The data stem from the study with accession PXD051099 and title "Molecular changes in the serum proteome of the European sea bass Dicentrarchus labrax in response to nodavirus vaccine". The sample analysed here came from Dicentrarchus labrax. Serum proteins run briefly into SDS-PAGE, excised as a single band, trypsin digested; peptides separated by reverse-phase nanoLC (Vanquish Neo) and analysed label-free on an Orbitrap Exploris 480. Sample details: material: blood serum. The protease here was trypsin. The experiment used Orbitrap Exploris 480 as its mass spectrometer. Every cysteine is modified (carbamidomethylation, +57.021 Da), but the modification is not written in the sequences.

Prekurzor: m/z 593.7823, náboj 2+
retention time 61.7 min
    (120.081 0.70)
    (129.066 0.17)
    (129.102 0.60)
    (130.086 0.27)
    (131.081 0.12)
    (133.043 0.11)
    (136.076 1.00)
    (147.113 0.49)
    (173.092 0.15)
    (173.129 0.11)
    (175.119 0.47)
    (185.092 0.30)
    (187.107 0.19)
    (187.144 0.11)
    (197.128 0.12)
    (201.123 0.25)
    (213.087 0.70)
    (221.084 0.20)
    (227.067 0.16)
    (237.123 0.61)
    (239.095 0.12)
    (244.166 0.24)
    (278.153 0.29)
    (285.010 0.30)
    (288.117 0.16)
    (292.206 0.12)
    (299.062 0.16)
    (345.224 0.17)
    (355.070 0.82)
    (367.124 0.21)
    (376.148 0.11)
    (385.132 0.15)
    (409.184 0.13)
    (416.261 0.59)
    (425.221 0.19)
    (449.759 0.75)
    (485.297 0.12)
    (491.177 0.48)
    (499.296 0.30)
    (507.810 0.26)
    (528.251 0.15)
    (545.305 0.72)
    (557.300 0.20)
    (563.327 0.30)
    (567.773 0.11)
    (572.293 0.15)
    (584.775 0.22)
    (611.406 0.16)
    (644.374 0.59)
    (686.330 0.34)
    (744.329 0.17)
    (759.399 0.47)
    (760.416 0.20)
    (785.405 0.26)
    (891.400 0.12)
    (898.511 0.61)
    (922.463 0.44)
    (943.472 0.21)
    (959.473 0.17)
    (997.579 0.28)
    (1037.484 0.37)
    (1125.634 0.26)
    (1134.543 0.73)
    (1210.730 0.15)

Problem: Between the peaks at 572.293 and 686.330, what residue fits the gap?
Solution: The residue mass of asparagine (N) is 114.043, which matches the gap of 114.037.

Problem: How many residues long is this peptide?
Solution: 10 amino acid residues.

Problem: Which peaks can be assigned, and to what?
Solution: {"147.11": "y1 +K", "278.15": "y2 +M", "425.22": "y3 +F", "572.29": "y4 +F", "686.33": "y5 +N", "785.41": "y6 +V", "943.47": "y8 +GT", "129.10": "y1-H2O", "130.09": "y1-NH3", "227.07": "b2-NH3", "385.13": "b4-NH3", "744.33": "b7-H2O", "891.40": "b8-H2O", "584.78": "parent-H2O++", "120.08": "F immonium"}

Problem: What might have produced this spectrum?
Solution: QDGTVNFFMK
Estimated confidence: almost certain
Other candidates: none found

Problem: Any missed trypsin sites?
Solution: No, none.

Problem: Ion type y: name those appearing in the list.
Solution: y1, y2, y3, y4, y5, y6 and y8.

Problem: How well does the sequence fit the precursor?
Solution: Using the theoretical m/z of 593.7817, one obtains an error of +1.0 ppm.

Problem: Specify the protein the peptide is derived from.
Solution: Fibrinogen C-terminal domain-containing protein (LOC127373807, A0A8C4H4H1), residues 74 to 83 (not unique: other genes encoding it, 1).